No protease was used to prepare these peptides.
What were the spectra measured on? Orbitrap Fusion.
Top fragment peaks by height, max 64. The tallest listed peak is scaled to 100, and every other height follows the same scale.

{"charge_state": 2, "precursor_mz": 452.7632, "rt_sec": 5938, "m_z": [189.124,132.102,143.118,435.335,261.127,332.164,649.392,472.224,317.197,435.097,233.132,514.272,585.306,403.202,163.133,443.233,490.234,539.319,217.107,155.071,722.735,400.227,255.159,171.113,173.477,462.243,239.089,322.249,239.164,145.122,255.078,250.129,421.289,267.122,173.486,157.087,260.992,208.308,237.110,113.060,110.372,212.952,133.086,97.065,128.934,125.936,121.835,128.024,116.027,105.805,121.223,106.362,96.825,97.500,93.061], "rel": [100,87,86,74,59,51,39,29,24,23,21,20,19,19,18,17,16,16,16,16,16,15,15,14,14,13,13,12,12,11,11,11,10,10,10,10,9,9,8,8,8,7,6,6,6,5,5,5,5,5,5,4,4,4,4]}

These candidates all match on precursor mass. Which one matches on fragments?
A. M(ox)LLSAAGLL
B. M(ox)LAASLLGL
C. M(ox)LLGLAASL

B - M(ox)LAASLLGL. b and y ions matched to peaks: 2 for A, 6 for B and 2 for C.

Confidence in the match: 99%
Annotation: {"y(1)": 132.102, "y(2)-H2O": 171.113, "y(2)": 189.124, "a(2)": 233.132, "b(2)": 261.127, "b(3)": 332.164, "b(4)": 403.202, "a(5)": 462.243, "b(5)-H2O": 472.224, "b(5)": 490.234, "b(6)-CH4SO": 539.319, "b(6)-H2O": 585.306}